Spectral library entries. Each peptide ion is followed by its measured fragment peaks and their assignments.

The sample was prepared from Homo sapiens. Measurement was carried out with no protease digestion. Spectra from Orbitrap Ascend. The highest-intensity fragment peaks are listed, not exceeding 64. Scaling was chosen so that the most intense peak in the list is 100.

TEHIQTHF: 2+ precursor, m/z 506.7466
110.071 31 H immonium
120.081 17 F immonium
129.102 6
131.082 22
136.076 6
140.071 4
159.077 6
181.061 8
185.092 4
203.103 17 a2
217.082 27
230.114 5
231.098 5 b2
245.077 20
249.125 7
267.100 11
277.086 4
277.118 10
303.145 11 y2
309.161 5
327.202 5
331.099 23
346.143 14
350.147 5 b3-18
364.154 35
368.157 20 b3
369.206 8
383.204 17
392.147 7
404.193 8 y3
405.178 6
418.740 12
426.307 11
428.230 16
432.739 13
441.746 4
450.773 4
463.749 5
474.204 5
481.243 4 b4
497.742 6 precursor-18^2+
514.241 5 y4-18
521.189 4
532.253 11 y4
542.287 7
589.321 13
607.331 5
609.300 4 b5
628.342 12
645.337 24 y5
655.372 18
666.369 5
692.339 6 b6-18
710.347 11 b6
765.402 39
782.394 100 y6
784.414 22
801.399 5
819.410 25 a7
847.407 15 b7
855.452 38
865.417 10
882.480 5
893.429 9 y7-18
Assignment confidence: 0.99

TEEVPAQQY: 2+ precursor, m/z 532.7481
120.081 15
129.102 33
136.076 12 Y immonium
173.093 8
175.087 9
182.081 11 y1
183.114 9
188.072 6
189.087 9
192.066 9
200.139 6
201.088 6
201.124 9
203.082 6
203.103 18 a2
213.088 8 b2-18
215.139 6
217.082 7
219.117 14
221.083 7
225.043 7
231.098 32 b2
240.098 6
241.082 16
243.135 7
247.108 6
259.093 6
288.157 7
292.129 20 y2-18
293.114 13 y2-17
294.182 15
297.156 24 internal PAQ
328.233 6
331.166 8
360.141 36 b3
370.126 17
404.145 8
422.277 7
425.215 13 internal PAQQ
431.216 9 a4
441.163 13
441.319 8
459.210 21 b4
493.314 11
515.196 9
526.697 6
556.261 6 b5
577.311 10
589.262 9 y5-17
606.288 35 y5
606.398 10
627.299 7 b6
677.434 7
707.350 6
752.357 6
755.354 6 b7
806.480 13
818.380 38
822.369 11
835.396 14
840.082 6
1046.551 100
1046.647 13
1064.565 66
Assignment confidence: 0.99

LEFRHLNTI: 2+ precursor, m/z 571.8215
110.072 6 H immonium
118.123 6
120.081 20 F immonium
130.065 5
132.102 13 y1
132.300 4
133.086 6
135.034 12
136.062 12
136.076 14
159.091 6
165.055 6
169.134 7
173.129 5
182.081 10
185.165 18
187.144 5
188.104 6
201.749 4
215.140 16 a2
217.083 5
231.101 14
233.150 7 y2
243.134 10 b2
245.186 7
325.809 6
327.131 6
329.183 7 y3-18
373.209 9
384.729 5
401.374 6
413.875 5
456.249 5
483.765 7
497.268 6 b8-18^2+
517.150 7
535.254 7
546.305 9 b4
554.307 8
555.315 14
562.815 9 precursor-18^2+
563.309 16 precursor-17^2+
587.328 10
683.364 14 b5
684.349 10
764.655 6
796.447 18 b6
797.465 8
813.386 13
883.970 8
900.505 31 y7
910.490 49 b7
928.419 13
929.421 58
1011.537 27 b8
1142.637 100 precursor
Assignment confidence: 0.99